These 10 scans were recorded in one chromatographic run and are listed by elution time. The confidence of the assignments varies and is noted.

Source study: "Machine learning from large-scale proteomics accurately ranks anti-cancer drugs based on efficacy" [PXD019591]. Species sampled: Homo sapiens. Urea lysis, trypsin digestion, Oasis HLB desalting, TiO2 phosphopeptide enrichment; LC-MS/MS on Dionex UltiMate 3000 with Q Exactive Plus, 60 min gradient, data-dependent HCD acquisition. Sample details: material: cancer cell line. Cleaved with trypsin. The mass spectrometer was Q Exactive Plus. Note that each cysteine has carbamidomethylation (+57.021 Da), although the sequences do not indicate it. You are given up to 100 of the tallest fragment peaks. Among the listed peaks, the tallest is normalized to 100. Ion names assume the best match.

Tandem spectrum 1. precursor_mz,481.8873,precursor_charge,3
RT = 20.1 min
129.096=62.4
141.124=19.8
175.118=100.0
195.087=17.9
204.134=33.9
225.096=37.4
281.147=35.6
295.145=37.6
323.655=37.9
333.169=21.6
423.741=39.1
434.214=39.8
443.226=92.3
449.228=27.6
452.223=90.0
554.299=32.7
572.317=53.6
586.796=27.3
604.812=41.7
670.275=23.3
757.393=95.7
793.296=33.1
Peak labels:
y1: 175.118
b2: 225.096
b5: 452.223
b6++: 295.145
b7++: 323.655
y6-H3PO4: 572.317
y8-H3PO4: 757.393
y13-H3PO4++: 604.812
b5-H2O: 434.214
parent-H3PO4+++: 449.228
int. GH: 195.087
Top hit: HSGIGHGQAS(ph)SAVR
Confidence: 0.60
Competing matches: HSGIGHGQASS(ph)AVR [0.35]

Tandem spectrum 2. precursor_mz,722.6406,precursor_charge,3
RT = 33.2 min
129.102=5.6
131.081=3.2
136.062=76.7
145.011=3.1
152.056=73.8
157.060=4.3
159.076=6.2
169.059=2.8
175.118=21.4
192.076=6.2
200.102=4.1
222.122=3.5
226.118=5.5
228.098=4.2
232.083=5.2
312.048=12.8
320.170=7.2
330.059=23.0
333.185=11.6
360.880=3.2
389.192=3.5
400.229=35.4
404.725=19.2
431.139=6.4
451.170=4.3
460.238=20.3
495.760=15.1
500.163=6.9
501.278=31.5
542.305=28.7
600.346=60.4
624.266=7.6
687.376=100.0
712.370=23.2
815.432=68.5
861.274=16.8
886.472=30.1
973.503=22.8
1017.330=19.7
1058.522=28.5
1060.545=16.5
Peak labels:
y1: 175.118
y3: 333.185
y6: 600.346
y7: 687.376
y8: 815.432
y9: 886.472
y10: 973.503
y11: 1060.545
b2: 320.170
b7: 861.274
b7++: 431.139
b3-H3PO4: 389.192
b9-H2O: 1017.330
int. SA-CO: 131.081
int. SA: 159.076
int. AQ: 200.102
Top hit: RYS(ph)GDSDSSASSAQSGPLGTR
Confidence: 0.65
Competing matches: RYSGDS(ph)DSSASSAQSGPLGTR [0.30]

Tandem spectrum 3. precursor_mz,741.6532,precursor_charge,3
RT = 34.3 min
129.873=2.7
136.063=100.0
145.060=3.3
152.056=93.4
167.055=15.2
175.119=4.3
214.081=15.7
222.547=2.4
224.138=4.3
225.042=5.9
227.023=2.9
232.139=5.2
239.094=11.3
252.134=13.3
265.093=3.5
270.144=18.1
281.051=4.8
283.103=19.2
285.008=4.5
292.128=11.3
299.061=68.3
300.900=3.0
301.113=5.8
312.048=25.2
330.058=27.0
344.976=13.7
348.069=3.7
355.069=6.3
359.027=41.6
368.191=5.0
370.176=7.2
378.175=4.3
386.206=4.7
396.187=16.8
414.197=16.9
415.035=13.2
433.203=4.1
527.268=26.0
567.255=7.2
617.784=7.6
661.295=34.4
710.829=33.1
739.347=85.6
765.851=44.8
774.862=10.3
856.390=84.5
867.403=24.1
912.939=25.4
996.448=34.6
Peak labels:
y1: 175.119
y2: 232.139
y5: 527.268
y7: 739.347
y7++: 370.176
y8: 867.403
y9: 996.448
y10++: 567.255
y11++: 617.784
y12++: 661.295
y13++: 710.829
y14++: 774.862
y15++: 856.390
y16++: 912.939
b2: 145.060
y14-H2O++: 765.851
b3-H3PO4: 214.081
b4-H3PO4: 301.113
b5-H3PO4: 414.197
int. YQ: 292.128
Top hit: SGS(ph)SLYQVSTHEQPDSAHGR
Confidence: 0.60
Competing matches: SGSS(ph)LYQVSTHEQPDSAHGR [0.30]; S(ph)GSSLYQVSTHEQPDSAHGR [0.10]

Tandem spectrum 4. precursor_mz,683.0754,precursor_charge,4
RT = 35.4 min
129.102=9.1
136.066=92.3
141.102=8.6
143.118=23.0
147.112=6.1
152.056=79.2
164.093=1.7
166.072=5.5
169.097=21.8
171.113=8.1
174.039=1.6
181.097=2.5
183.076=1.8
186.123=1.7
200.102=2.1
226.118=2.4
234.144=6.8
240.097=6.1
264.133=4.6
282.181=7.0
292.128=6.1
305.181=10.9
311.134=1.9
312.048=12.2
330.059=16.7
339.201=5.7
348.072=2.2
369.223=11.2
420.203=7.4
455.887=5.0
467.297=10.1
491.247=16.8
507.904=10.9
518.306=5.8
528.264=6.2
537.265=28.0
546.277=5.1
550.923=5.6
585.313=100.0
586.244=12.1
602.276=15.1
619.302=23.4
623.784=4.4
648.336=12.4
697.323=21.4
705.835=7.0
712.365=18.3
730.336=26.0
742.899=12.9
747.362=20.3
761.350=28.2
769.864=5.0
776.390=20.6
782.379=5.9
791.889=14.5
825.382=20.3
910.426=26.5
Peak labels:
y1: 147.112
y2: 234.144
y3: 305.181
y4: 420.203
y5: 491.247
y6: 619.302
y7: 747.362
y8: 910.426
b2: 171.113
b4: 339.201
b15++: 782.379
y1-H2O: 129.102
y6-NH3: 602.276
y7-NH3: 730.336
a2: 143.118
int. PAL: 282.181
int. SGF: 292.128
int. PALGK: 467.297
Top hit: AVPALGKS(ph)PPHHSGFQQYQQADASK
Confidence: 0.70
Competing matches: AVPALGKSPPHHS(ph)GFQQYQQADASK [0.15]

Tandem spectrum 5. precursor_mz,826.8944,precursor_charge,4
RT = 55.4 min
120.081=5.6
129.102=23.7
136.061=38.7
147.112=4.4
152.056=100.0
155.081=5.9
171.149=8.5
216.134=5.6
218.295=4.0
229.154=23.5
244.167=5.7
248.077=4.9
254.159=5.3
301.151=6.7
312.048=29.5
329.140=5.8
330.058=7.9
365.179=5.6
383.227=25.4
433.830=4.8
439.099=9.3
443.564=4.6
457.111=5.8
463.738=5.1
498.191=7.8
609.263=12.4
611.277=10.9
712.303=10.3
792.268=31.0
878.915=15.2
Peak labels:
y1: 147.112
y2: 244.167
y4: 498.191
y5: 611.277
b12++: 609.263
y1-H2O: 129.102
Top hit: KVDAQSSAGEEDVLLSKS(ph)PSSLSANIISS(ph)PK
Confidence: 0.20
Competing matches: KVDAQSSAGEEDVLLSKSPSSLS(ph)ANIISS(ph)PK [0.05]; KVDAQSSAGEEDVLLSKSPSS(ph)LSANIISS(ph)PK [0.05]; KVDAQSSAGEEDVLLSKS(ph)PSSLSANIIS(ph)SPK [0.05]

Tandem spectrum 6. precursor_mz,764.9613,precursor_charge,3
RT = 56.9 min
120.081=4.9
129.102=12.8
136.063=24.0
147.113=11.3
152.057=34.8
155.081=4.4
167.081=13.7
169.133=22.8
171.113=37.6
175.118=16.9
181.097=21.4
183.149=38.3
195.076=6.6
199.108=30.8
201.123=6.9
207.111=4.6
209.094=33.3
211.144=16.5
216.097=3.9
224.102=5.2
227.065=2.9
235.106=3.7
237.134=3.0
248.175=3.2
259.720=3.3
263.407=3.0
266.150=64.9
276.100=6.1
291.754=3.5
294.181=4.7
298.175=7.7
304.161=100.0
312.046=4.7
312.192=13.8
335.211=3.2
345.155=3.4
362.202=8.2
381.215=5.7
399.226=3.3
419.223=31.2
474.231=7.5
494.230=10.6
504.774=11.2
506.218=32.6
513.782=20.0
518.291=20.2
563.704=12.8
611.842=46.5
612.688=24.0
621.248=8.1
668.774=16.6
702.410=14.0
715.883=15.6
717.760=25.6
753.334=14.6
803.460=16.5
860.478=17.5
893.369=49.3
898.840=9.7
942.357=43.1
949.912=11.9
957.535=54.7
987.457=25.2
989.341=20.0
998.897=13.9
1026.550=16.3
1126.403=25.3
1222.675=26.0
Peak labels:
y1: 175.118
y2: 304.161
y4: 506.218
y5: 621.248
b2: 199.108
b3: 312.192
b4: 399.226
y10-H3PO4++: 612.688
y12-H3PO4++: 717.760
y15-H3PO4++: 898.840
y16-H3PO4++: 942.357
y17-H3PO4++: 998.897
b2-H2O: 181.097
b3-H2O: 294.181
b4-H2O: 381.215
a2: 171.113
int. PLS: 298.175
imm F: 120.081
Top hit: TPLSFTNPLHS(ph)DDS(ph)DSDER
Confidence: 0.98

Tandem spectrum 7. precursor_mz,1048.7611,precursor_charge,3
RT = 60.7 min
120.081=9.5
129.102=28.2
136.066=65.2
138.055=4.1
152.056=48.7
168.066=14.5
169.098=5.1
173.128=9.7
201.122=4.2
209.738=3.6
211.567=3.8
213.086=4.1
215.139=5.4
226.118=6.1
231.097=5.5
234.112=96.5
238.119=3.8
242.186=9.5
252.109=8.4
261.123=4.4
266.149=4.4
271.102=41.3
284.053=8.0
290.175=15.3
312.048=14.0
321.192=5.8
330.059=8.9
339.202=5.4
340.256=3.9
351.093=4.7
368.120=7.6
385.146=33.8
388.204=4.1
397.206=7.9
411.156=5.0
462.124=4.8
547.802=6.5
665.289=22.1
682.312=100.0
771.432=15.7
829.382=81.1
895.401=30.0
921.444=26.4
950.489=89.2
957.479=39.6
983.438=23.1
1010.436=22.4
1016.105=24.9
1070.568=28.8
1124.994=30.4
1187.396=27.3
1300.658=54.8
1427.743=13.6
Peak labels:
y2: 271.102
y3: 385.146
y6: 682.312
y7: 829.382
y8: 957.479
y9: 1070.568
y11: 1300.658
y16++: 921.444
y3-NH3: 368.120
y6-NH3: 665.289
parent-H3PO4+++: 1016.105
int. SI-CO: 173.128
int. SI: 201.122
int. PD: 213.086
int. IT: 215.139
int. TE: 231.097
int. LK: 242.186
int. NH: 252.109
imm F: 120.081
Top hit: DTYS(ph)DRSGSSS(ph)PDSEITELKFPSINHD
Confidence: 0.20
Competing matches: DT(ph)YSDRSGSSS(ph)PDSEITELKFPSINHD [0.10]; DTYSDRS(ph)GSSS(ph)PDSEITELKFPSINHD [0.05]; DTY(ph)SDRSGSSS(ph)PDSEITELKFPSINHD [0.05]

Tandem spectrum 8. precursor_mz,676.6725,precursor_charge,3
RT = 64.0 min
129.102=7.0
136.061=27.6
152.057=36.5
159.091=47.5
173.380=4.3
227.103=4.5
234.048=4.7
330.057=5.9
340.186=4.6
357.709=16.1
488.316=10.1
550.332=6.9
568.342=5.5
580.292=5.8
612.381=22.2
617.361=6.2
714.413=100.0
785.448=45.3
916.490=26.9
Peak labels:
y4: 488.316
y5: 617.361
y6: 714.413
y6++: 357.709
y7: 785.448
y8: 916.490
b6-H3PO4: 568.342
int. PE: 227.103
int. PEL: 340.186
imm W: 159.091
Top hit: KSLVGT(ph)PYWMAPELISR
Confidence: 0.50
Competing matches: KS(ph)LVGTPYWMAPELISR [0.20]; KSLVGTPY(ph)WMAPELISR [0.15]

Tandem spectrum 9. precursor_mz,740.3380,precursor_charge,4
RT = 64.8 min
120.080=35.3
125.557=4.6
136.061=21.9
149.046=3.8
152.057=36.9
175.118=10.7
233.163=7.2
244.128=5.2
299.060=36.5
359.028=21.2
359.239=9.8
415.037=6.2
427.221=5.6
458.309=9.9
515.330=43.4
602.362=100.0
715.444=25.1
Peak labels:
y1: 175.118
y3: 359.239
y4: 458.309
y5: 515.330
y6: 602.362
y7: 715.444
b2: 244.128
imm F: 120.080
Top hit: DKDDQEWES(ph)PS(ph)PPKPTVFISGVIAR
Confidence: 0.55
Competing matches: DKDDQEWES(ph)PSPPKPT(ph)VFISGVIAR [0.20]; DKDDQEWESPS(ph)PPKPT(ph)VFISGVIAR [0.15]

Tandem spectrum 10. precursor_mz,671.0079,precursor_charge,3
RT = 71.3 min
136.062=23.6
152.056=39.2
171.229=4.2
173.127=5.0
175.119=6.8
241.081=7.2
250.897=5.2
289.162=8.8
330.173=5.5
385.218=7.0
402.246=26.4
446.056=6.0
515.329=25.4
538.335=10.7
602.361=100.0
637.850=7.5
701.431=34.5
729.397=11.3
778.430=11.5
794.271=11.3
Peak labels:
y1: 175.119
y2: 289.162
y3: 402.246
y4: 515.329
y5: 602.361
y6: 701.431
y3-NH3: 385.218
b5-H3PO4: 538.335
Top hit: KNS(ph)LISSLEEEVSILNR
Confidence: 0.35
Competing matches: KNSLISS(ph)LEEEVSILNR [0.25]; KNSLIS(ph)SLEEEVSILNR [0.25]